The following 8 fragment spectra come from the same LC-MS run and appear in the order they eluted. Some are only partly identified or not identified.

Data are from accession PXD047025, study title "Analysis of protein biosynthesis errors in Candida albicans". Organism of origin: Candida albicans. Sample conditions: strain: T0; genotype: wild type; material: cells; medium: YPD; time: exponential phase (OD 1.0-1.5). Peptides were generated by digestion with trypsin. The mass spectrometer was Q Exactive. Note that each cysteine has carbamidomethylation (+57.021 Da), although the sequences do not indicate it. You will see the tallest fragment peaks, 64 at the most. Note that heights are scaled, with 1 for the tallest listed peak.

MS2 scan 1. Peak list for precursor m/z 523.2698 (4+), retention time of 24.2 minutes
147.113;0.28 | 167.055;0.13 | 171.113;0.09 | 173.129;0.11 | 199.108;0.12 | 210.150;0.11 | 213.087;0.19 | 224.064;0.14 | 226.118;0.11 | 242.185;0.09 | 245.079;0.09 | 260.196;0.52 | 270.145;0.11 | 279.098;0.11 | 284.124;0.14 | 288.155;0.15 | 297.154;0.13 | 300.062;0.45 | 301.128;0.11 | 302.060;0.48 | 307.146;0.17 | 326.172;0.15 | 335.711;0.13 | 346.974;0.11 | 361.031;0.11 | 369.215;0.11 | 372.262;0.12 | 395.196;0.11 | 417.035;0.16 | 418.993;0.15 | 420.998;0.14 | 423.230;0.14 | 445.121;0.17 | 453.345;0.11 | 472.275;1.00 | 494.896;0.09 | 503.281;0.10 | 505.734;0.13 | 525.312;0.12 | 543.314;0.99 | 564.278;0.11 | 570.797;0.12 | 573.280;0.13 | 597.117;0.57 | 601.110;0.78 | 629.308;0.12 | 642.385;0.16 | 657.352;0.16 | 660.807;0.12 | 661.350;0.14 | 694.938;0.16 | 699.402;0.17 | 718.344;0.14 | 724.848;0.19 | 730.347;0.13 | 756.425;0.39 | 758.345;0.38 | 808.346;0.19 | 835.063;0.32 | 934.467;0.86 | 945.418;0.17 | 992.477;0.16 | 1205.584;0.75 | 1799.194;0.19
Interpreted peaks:
147.113: y1 +K
260.196: y2 +I
472.275: y4 +PD
543.314: y5 +A
642.385: y6 +V
699.402: y7 +G
756.425: y8 +G
934.467: b9
1205.584: b12 +VGD
724.848: b15 2+ +EGG
242.185: y2-H2O
284.124: int. APD
326.172: int. PDI
Putative peptide: KKYGQSAGNVGDEGGVAPDIK
Match confidence: 0.90
PTMs: none; Species: Candida albicans; Stretches of unproven order: K1-N9, V10-D12, P18-D19

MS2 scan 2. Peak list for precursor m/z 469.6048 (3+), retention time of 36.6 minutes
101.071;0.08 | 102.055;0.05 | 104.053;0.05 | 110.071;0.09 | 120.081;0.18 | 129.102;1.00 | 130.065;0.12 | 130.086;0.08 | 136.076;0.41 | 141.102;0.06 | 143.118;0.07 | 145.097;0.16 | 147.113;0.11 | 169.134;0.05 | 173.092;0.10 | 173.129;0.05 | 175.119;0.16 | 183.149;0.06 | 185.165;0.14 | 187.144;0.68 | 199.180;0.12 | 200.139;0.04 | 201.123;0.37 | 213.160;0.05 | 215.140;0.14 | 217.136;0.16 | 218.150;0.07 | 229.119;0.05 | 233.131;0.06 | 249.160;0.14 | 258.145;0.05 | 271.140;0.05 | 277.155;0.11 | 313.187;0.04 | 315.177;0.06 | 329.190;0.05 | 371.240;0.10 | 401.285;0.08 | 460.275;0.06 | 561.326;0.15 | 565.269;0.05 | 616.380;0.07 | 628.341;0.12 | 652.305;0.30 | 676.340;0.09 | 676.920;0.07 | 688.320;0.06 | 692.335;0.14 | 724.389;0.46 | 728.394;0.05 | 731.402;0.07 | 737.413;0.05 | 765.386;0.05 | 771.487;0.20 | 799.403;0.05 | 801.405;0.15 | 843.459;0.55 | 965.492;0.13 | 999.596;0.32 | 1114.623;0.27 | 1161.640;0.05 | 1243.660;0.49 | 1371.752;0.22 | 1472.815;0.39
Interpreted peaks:
175.119: y1 +R
616.380: y5
731.402: y6 +D
965.492: y8 +SF
200.139: y3-NH3 2+
1161.640: y10-H2O
102.055: imm E
120.081: imm F
Putative peptide: KVTLSFDAELKR
Match confidence: 0.90
PTMs: none; Stretches of unproven order: K1-L4, S5-F6, A8-K11

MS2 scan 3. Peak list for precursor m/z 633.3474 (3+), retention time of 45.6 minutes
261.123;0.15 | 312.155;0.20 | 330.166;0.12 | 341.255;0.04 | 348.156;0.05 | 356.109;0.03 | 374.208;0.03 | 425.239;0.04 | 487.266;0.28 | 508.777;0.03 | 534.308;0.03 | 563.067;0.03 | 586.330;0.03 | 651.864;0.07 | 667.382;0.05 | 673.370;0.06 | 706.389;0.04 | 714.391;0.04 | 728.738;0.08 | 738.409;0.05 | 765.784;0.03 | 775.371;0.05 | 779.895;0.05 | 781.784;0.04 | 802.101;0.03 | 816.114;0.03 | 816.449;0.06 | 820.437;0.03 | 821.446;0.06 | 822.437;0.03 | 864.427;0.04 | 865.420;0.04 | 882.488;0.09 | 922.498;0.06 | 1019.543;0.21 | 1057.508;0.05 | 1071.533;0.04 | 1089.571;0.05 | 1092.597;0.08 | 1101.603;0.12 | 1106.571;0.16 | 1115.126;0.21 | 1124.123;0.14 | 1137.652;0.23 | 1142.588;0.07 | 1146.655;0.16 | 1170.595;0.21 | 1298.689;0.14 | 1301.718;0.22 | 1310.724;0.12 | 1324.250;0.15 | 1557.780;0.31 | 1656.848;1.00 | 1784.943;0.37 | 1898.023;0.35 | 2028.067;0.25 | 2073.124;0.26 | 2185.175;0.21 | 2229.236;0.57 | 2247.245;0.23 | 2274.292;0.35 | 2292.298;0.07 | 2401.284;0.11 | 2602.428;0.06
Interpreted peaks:
487.266: y4
714.391: y6 +NI
882.488: y8 +PA
1557.780: y13
1656.848: y14 +V
1784.943: y15 +K
341.255: b3 +IKV
508.777: b8 2+
1298.689: b11 +PAN
706.389: b12 2+ +I
1898.023: p
Putative peptide: IKVFQERDPANIPWGK
Match confidence: 0.90
PTMs: none; Species: Candida albicans; Stretches of unproven order: F4-D8, P9-A10, P13-K16

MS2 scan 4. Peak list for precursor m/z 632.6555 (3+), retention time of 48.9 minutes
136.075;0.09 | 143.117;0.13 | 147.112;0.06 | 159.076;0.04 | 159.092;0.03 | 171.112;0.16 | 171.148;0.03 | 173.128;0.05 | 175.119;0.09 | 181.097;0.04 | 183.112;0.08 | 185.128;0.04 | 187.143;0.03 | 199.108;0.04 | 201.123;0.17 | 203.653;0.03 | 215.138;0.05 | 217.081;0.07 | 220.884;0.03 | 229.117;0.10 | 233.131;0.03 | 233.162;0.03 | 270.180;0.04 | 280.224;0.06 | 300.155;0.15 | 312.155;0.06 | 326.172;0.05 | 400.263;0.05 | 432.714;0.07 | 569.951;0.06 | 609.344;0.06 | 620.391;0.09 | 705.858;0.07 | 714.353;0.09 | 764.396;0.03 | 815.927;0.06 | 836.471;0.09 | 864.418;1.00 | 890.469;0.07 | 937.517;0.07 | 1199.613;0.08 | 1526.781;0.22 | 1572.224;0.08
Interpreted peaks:
175.119: y1 +R
620.391: y5
836.471: y7 +TD
937.517: y8 +T
1199.613: y10 +DF
714.353: y12 2+ +EV
1526.781: y13 +V
705.858: y12-NH3 2+
Putative peptide: GNPTVEVDFTTDKGLFR
Match confidence: 0.90
PTMs: none; Species: Candida albicans; Stretches of unproven order: G1-T4, E6-V7, D8-F9, T11-D12, K13-F16

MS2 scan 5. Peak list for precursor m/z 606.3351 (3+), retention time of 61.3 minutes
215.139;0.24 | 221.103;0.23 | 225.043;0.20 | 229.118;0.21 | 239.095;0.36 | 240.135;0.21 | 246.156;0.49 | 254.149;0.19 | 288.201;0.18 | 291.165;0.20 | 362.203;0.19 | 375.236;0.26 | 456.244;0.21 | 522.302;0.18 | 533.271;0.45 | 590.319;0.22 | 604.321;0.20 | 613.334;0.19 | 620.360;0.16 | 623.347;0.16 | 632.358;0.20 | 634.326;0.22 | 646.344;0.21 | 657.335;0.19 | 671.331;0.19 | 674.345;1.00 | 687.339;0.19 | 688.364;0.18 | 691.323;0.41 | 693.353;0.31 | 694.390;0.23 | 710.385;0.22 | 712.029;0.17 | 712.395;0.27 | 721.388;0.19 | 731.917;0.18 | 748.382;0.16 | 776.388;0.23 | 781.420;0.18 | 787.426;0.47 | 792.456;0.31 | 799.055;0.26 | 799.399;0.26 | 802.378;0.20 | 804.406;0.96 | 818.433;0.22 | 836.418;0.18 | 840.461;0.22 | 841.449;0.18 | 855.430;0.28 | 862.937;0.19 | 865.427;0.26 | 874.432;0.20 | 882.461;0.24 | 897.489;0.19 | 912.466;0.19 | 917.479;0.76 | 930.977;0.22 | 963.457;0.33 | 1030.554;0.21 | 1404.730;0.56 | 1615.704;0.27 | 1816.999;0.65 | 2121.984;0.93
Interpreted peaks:
674.345: y7
787.426: y8 +L
691.323: b5
804.406: b6 +I
917.479: b7 +L
1030.554: b8 +I
Putative peptide: REQYNILILGLDNAGK
Match confidence: 0.90
PTMs: none; Species: Candida albicans; Stretches of unproven order: R1-N5, G10-K16

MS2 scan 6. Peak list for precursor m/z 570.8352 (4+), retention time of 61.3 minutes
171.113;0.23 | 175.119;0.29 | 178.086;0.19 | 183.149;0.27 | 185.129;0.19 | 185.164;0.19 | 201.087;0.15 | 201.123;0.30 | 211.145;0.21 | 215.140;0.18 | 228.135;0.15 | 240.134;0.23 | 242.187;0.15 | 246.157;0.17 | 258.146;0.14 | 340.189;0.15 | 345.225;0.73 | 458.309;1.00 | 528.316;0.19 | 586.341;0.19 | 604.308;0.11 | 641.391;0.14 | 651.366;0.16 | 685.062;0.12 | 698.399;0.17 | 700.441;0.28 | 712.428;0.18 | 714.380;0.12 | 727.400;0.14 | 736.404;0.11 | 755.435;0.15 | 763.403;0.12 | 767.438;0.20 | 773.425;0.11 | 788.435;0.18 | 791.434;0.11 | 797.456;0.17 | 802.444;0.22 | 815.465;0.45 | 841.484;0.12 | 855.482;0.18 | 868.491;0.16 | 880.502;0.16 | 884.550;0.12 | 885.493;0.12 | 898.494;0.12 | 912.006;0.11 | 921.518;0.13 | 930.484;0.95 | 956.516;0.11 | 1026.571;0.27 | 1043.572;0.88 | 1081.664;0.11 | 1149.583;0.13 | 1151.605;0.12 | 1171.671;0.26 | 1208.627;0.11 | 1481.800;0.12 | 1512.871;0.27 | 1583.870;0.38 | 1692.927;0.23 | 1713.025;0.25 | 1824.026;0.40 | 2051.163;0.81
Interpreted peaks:
175.119: y1 +R
246.157: y2 +A
345.225: y3 +V
458.309: y4 +L
700.441: y6 +EL
815.465: y7 +D
930.484: y8 +D
1043.572: y9 +I
1171.671: y10 +K
586.341: y10 2+
1512.871: y13 +VEL
2051.163: y18
855.482: b15 2+
912.006: b16 2+ +L
797.456: y7-H2O
698.399: y12-H2O 2+
1824.026: y16-NH3
1692.927: b15-NH3
171.113: int. AV
183.149: int. PL-CO
211.145: int. PL
240.134: int. EK-H2O
242.187: int. LK
258.146: int. EK
340.189: int. PLE
Putative peptide: KTPLEKAVELKIDDELLVAR
Match confidence: 0.99
PTMs: none; Species: Candida albicans; Stretches of unproven order: K1-T2, P3-A7, V8-L10

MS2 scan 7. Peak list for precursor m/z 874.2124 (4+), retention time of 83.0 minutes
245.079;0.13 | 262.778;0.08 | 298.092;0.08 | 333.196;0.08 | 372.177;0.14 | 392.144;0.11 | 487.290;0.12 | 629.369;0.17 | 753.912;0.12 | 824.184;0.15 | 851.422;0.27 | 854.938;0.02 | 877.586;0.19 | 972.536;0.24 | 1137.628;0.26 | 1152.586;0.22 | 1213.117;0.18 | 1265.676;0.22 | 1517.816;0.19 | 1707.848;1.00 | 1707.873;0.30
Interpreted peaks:
851.422: y7
1152.586: y10 +STI
1265.676: y11 +I
487.290: b5
629.369: b7 +AA
972.536: b10 +LTE
Putative peptide: KTSAVAALTEVNSADEAELSKLISTINANYIEK
Match confidence: 0.60
Close rivals: other, probability 0.40

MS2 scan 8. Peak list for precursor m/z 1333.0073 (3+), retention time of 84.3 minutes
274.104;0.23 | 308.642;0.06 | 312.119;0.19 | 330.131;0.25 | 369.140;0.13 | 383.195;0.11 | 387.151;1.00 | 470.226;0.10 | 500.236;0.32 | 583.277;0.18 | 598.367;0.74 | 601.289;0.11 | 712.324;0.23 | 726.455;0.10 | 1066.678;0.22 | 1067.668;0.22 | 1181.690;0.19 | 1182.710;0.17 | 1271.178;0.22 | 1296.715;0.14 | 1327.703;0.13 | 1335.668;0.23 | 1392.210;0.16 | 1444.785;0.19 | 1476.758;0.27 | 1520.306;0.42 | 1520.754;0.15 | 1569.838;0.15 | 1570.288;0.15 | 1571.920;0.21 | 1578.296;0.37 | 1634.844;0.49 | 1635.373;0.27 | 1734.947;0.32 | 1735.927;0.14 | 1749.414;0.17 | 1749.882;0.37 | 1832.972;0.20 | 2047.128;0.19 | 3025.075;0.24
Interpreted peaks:
598.367: y5
726.455: y6 +K
1066.678: y9 +LNL
1181.690: y10 +D
1296.715: y11 +D
1571.920: y13 +KF
1734.947: y14 +Y
2047.128: y17 +NVV
1476.758: y25 2+
1520.306: y26 2+ +S
1749.414: y30 2+
330.131: b3 +[+42.0106]-ASE
387.151: b4 +G
500.236: b5 +I
601.289: b6 +T
312.119: b3-H2O
369.140: b4-H2O
583.277: b6-H2O
712.324: b7-H2O
274.104: int. SEG
Putative peptide: [+42.0106]-ASEGITEIDSGLIETNYDNVVYKFDDLNLKPNIVR
Match confidence: 0.90
PTMs: acetylation on the N-terminus; Species: Candida albicans; Stretches of unproven order: A1-E3, E7-D9, G11-D18, N19-V21, K23-F24, L27-L29, P31-R35